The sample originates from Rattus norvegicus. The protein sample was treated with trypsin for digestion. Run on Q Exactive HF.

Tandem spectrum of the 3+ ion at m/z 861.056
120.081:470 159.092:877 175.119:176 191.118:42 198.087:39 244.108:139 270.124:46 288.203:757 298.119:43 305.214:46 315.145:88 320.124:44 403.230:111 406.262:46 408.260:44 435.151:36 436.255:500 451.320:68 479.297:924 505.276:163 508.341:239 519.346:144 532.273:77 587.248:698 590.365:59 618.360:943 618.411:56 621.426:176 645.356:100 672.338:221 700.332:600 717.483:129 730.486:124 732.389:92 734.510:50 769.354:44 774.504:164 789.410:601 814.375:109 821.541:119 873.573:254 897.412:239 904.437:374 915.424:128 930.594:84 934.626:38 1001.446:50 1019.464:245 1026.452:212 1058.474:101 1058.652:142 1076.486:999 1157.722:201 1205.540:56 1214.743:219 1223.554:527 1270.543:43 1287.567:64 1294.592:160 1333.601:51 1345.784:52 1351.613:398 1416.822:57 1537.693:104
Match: (tmtpro)-MC(triox)INTEWGAFGDDGSLEDIR
Conf.: probable, 90%
Not ruled out: -
Mods: a TMTpro tag on the N-terminus and trioxidation on C2 | Calculated mass: 2580.1433 Da | Explained intensity: 67% | Backbone bonds with an ion: 19 of 19 | From protein: Hexokinase-1 (Hk1, P05708) | Observed mass: 2580.146 Da
Identified fragments: imm(F) = 120.081; imm(W) = 159.092; y1 = 175.119; internal-WG = 244.108; y2 = 288.203; intact tag = 305.214; internal-WGA = 315.145; internal-FGD = 320.124; y3 = 403.230; a1 = 408.260; internal-FGDD = 435.151; b1 = 436.255; y4 = 532.273; b2 = 587.248; y5 = 645.356; a3 = 672.338; b3 = 700.332; y6 = 732.389; y14²⁺ = 769.354; y7 = 789.410; b4 = 814.375; b5-H2O = 897.412; y8 = 904.437; b5 = 915.424; y9-H2O = 1001.446; y9 = 1019.464; b6-H2O = 1026.452; y10-H2O = 1058.474; y10 = 1076.486; y11-H2O = 1205.540; y11 = 1223.554; b8-NH3 = 1270.543; b8 = 1287.567; y12 = 1294.592; y13-H2O = 1333.601; y13 = 1351.613; y14 = 1537.693